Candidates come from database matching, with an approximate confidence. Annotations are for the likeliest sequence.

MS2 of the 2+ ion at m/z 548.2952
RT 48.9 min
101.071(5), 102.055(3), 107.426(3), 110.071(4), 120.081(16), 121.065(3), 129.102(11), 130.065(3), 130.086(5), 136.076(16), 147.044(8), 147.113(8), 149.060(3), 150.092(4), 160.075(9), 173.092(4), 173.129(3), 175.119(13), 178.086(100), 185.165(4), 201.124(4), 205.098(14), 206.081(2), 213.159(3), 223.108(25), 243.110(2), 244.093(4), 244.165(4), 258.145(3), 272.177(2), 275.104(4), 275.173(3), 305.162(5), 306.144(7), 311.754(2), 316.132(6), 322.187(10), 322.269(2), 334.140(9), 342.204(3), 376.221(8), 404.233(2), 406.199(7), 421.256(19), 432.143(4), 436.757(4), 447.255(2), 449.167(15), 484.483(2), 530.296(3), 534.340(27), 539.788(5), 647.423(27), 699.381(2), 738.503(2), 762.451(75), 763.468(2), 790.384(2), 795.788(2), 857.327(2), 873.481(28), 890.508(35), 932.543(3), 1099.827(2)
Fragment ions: 175.119 [y1 +R] | 322.187 [y2 +F] | 421.256 [y3 +V] | 534.340 [y4 +L] | 647.423 [y5 +I] | 762.451 [y6 +D] | 890.508 [y7 +Q] | 206.081 [b1 +[Acetyl]-Y] | 334.140 [b2 +Q] | 449.167 [b3 +D] | 305.162 [y2-NH3] | 404.233 [y3-NH3] | 873.481 [y7-NH3] | 436.757 [y7-H2O^2+] | 316.132 [b2-H2O] | 432.143 [b3-NH3] | 178.086 [a1] | 306.144 [a2] | 185.165 [internal-LV-CO] | 213.159 [internal-LV] | 244.093 [internal-QD] | 342.204 [internal-DIL] | 101.071 [imm(Q)] | 120.081 [imm(F)] | 136.076 [imm(Y)]
Best candidate: [Acetyl]-YQDILVFR
Confidence: 99%
Alternatives: none
Mods: acetylation on the N-terminus
Calculated monoisotopic mass: 1094.5760 Da
Explained intensity: 71%
Bonds covered: 7 of 7
Precursor neutral mass: 1094.576 Da
Order not fixed by the main ion series: none

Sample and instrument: The material is from Homo sapiens. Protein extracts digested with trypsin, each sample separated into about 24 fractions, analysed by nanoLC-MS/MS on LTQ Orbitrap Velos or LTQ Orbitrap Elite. Protease: trypsin. Precursor fragmentation: HCD.